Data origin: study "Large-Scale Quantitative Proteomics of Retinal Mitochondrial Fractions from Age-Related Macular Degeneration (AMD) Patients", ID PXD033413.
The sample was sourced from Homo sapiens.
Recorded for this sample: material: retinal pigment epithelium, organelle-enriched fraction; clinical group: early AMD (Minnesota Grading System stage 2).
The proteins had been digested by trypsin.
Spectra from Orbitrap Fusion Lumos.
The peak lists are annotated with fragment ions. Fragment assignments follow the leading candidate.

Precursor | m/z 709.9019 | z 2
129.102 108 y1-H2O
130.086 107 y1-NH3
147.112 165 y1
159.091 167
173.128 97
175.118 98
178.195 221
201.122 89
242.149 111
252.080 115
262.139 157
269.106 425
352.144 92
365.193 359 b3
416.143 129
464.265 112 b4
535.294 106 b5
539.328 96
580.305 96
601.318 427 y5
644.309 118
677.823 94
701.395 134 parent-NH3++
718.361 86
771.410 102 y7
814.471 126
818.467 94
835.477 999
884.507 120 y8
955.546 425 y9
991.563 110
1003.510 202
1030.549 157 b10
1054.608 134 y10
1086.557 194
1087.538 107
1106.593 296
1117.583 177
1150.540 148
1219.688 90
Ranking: {"LNHVAIAVPDLEK": "99%"}
Modifications: none
Chemical formula: C64H107N17O19
Calculated monoisotopic mass: 1417.7929 Da
Precursor mass error: -2.6 ppm
Share of listed intensity explained: 34%
Bond coverage: 7 of 12
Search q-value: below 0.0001
Neutral mass: 1417.789 Da